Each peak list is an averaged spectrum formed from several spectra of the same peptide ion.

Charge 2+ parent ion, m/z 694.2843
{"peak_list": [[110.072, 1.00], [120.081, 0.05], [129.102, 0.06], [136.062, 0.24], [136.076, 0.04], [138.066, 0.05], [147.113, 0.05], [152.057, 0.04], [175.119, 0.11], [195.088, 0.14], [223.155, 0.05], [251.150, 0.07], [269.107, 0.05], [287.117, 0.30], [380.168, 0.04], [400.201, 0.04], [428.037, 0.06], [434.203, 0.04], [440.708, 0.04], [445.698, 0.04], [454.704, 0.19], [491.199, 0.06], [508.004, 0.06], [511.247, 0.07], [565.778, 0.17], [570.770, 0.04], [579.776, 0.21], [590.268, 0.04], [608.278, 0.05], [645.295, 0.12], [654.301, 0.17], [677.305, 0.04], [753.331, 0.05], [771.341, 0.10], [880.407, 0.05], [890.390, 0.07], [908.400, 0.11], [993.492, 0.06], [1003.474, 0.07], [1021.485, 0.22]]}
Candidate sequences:
* HGGQEVYHIH[Phospho]M: 99%
Cleavages seen: 6 of 10 | Protein: Purine nucleoside phosphoramidase (hinT, P0ACE7) | Residues: 92-102 | Protein's organism: Escherichia coli | Stretches of unproven order: H1-G2, G3-Q4, E5-V6, H10-M11
Ions assigned: 110.072 [immonium H] | 136.076 [immonium Y] | 195.088 [b2] | 223.155 [int. HI-28] | 251.150 [int. HI] | 380.168 [b4] | 400.201 [int. VYH] | 445.698 [b8-18^2+] | 454.704 [b8^2+] | 491.199 [b5-18] | 511.247 [b9^2+] | 590.268 [b6-18] | 608.278 [b6] | 645.295 [precursor-98^2+] | 753.331 [b7-18] | 771.341 [b7] | 880.407 [a8] | 890.390 [b8-18] | 908.400 [b8] | 993.492 [a9] | 1003.474 [b9-18] | 1021.485 [b9]

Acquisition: Source organism: Escherichia coli. These are HCD spectra.